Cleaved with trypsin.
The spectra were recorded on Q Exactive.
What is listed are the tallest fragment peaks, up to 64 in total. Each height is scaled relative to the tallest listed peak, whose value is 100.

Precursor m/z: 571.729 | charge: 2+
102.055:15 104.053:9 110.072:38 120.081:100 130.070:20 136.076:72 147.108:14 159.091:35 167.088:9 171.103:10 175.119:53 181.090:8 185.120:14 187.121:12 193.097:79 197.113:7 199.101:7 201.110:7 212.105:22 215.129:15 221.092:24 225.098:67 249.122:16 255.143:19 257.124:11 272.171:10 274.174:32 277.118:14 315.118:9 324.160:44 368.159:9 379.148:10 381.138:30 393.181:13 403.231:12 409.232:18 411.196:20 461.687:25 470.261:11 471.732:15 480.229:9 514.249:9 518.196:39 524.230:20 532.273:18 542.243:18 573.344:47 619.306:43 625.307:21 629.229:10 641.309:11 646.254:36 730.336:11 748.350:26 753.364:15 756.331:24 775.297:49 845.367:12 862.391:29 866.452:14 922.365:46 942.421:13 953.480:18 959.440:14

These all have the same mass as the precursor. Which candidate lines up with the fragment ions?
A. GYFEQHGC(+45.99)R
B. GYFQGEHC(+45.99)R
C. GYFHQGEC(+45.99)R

Answer: A

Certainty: 99%
Peak identities:
102.06,immonium E
110.07,immonium H
120.08,immonium F
136.08,immonium Y
175.12,y1
193.10,a2
221.09,b2
249.12,int FE-CO
277.12,int FE
315.12,y5-NH3++
368.16,b3
379.15,y6-H2O++
381.14,y3
461.69,y7++
518.20,y4
629.23,y5-NH3
646.25,y5
775.30,y6
922.37,y7
Another precursor seems to contribute: WSLQSEPHR [z=2] - y3 409.23, y5 625.31, y6 753.36, y7 866.45, y8 953.48